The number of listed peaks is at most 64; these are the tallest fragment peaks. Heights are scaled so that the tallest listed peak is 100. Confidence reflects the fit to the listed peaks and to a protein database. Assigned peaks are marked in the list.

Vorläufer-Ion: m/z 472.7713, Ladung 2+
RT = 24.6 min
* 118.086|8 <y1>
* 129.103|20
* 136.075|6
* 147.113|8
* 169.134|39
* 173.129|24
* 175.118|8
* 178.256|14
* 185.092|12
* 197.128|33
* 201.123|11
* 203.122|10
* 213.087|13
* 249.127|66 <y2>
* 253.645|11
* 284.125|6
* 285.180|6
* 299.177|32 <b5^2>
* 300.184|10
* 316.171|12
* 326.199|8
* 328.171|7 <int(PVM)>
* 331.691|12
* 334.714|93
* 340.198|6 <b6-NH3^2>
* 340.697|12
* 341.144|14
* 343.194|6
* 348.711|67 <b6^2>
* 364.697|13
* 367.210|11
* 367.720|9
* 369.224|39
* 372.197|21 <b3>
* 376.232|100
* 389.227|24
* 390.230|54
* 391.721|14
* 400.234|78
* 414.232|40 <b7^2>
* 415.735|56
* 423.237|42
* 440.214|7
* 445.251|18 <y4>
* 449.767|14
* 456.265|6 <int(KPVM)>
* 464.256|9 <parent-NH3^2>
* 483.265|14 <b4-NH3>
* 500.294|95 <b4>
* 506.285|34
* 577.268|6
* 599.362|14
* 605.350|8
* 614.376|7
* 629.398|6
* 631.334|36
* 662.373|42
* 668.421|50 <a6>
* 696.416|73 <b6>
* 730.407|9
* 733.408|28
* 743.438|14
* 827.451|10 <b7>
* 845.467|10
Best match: RSQKPVMV (confident)
Calculated monoisotopic mass: 943.5273 Da; Precursor mass error: +0.8 ppm; Explained intensity: 33%; Bonds covered: 5 of 7; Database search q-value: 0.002; Protein's organism: Homo sapiens; Observed mass: 943.528 Da
Apparently also in the isolation window: DPAGVHPPR [z=2] - 175.118 -> y1 | 213.087 -> b2 | 284.125 -> b3 | 341.144 -> b4 | 369.224 -> y3 | 440.214 -> b5 | 506.285 -> y4 | 605.350 -> y5 | 662.373 -> y6 | 733.408 -> y7

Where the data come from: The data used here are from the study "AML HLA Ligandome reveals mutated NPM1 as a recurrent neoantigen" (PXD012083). Sample from Homo sapiens. Sample conditions: clinical group: acute myeloid leukemia; extract: HLA-bound peptides (immunoprecipitation). Take into account that no protease digestion was applied to these peptides. Tandem mass spectra were obtained by HCD.